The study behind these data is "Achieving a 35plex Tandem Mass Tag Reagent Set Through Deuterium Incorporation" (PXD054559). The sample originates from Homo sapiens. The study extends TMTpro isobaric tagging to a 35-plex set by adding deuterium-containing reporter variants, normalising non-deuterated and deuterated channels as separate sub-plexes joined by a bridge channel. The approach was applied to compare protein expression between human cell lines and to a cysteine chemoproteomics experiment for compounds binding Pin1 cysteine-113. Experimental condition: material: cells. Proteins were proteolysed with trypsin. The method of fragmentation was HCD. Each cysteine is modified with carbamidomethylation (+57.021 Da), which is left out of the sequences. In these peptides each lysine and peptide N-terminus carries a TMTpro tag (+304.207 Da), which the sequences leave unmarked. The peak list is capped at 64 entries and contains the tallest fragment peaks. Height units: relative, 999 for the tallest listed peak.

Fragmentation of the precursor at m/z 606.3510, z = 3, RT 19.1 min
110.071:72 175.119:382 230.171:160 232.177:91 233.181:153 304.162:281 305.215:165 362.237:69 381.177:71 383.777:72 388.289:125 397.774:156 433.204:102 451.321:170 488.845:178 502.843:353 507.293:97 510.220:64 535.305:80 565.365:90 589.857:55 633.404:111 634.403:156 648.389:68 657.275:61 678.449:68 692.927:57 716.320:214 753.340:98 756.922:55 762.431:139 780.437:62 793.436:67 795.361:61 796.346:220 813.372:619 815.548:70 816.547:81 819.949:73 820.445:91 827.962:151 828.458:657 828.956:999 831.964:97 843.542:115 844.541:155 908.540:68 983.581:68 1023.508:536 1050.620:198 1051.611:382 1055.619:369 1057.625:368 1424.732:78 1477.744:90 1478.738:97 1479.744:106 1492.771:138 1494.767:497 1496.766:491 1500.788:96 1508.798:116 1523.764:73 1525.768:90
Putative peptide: GKPLPPGEEER, probability 0.99
Elemental formula: C68[13C]14H135N17[15N]4O24; Mass error: -1.6 ppm; Cleavages seen: 7 of 10; Source protein: Zinc finger protein 185 (ZNF185, O15231); Residues: 12-22
Annotation: 175.119: y1, 304.162: y2, 305.215: whole tag, 362.237: b1, 381.177: PPGE internal, 397.774: b2^2, 433.204: y3, 502.843: b4^2, 510.220: PPGEE internal, 692.927: b8^2, 716.320: y6, 795.361: y7-H2O, 796.346: y7-NH3, 813.372: y7, 1023.508: y9